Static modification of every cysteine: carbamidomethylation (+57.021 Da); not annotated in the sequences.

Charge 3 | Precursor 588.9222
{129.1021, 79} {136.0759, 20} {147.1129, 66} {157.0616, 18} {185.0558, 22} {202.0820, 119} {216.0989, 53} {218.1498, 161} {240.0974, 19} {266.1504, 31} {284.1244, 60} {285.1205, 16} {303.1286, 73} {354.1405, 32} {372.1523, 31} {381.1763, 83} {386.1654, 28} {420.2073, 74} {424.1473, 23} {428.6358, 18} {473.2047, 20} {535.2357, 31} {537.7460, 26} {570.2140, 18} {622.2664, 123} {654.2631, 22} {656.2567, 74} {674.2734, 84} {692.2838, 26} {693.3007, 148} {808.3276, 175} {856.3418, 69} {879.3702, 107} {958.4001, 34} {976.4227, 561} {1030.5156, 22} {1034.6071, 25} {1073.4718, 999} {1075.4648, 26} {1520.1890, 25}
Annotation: y1 +K = 147.1129, y2 +A = 218.1498, y4 +SD = 420.2073, y5 +D = 535.2357, y6 +S = 622.2664, y7 +A = 693.3007, y8 +D = 808.3276, y9 +A = 879.3702, y10 +P = 976.4227, y11 +P = 1073.4718, b2 +SN = 202.0820, b3 +T = 303.1286, b8 = 692.2838, y1-H2O = 129.1021, y10-H2O = 958.4001, b2-NH3 = 185.0558, b3-H2O = 285.1205, b4-H2O = 372.1523, b8-H2O = 674.2734, int. NT = 216.0989, int. PPA = 266.1504, int. PAD = 284.1244, int. PPAD = 381.1763
Likeliest peptide: SNTSSGASPPADASDSDAK (99%)
Modifications: none | Molecular formula: C68H109N21O34 | Calculated monoisotopic mass: 1763.7446 Da | Precursor error: +0.1 ppm | Matched intensity: 87% | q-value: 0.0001 | Protein match: Merozoite surface protein 1 (MSP1, Q8I0U8)

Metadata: The origin of the sample is Plasmodium falciparum 3D7. The sample: strain: 3D7; material: schizont-stage parasites (saponin-lysed infected erythrocytes); treatment: vehicle (DMSO); time: 11 hours labelling, 34 to 45 hours post-invasion; medium: RPMI 1640 with Albumax II; extract: YnMyr-labelled proteins, neutravidin enriched. Digestion protease: trypsin. Mass spectrometer: Q Exactive.